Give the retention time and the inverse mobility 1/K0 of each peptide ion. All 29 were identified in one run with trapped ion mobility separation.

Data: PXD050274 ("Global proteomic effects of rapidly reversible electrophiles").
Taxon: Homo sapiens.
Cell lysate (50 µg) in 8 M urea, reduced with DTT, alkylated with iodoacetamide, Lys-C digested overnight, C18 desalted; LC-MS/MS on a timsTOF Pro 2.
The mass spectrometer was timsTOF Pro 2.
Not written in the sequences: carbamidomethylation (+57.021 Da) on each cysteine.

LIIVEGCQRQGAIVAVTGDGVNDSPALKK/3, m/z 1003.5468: 31.9 min, 1/K0 1.224
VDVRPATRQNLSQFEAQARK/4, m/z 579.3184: 23.9 min, 1/K0 0.895
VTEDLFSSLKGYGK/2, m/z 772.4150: 34.1 min, 1/K0 1.067
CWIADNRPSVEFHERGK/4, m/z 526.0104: 25.0 min, 1/K0 0.843
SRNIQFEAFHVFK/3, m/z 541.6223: 32.0 min, 1/K0 0.833
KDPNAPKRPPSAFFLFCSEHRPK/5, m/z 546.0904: 26.9 min, 1/K0 0.885
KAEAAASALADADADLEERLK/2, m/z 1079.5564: 33.7 min, 1/K0 1.258
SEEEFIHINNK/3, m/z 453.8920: 25.3 min, 1/K0 0.797
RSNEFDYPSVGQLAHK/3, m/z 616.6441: 27.2 min, 1/K0 0.908
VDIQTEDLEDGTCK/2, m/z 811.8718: 26.2 min, 1/K0 1.044
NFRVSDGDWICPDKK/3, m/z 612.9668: 28.3 min, 1/K0 0.852
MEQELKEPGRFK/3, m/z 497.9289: 20.0 min, 1/K0 0.782
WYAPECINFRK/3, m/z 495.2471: 30.7 min, 1/K0 0.819
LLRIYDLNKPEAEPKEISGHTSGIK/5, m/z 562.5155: 27.2 min, 1/K0 0.902
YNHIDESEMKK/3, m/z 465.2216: 15.7 min, 1/K0 0.747
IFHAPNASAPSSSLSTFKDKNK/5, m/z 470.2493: 24.2 min, 1/K0 0.805
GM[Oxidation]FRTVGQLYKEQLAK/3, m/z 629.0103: 26.5 min, 1/K0 0.912
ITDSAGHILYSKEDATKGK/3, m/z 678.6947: 19.6 min, 1/K0 0.936
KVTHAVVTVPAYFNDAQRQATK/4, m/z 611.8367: 26.6 min, 1/K0 0.954
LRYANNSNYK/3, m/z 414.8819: 15.8 min, 1/K0 0.733
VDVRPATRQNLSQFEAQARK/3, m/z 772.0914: 23.9 min, 1/K0 0.942
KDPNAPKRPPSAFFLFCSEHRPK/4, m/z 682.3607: 26.9 min, 1/K0 0.956
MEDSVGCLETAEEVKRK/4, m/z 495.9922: 23.7 min, 1/K0 0.771
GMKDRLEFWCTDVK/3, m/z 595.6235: 31.6 min, 1/K0 0.846
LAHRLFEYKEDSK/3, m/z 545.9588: 20.0 min, 1/K0 0.817
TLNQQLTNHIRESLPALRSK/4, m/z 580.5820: 31.0 min, 1/K0 0.824
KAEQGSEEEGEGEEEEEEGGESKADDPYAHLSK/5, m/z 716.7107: 20.8 min, 1/K0 0.933
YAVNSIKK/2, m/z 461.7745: 16.3 min, 1/K0 0.812
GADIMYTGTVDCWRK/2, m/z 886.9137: 30.3 min, 1/K0 1.126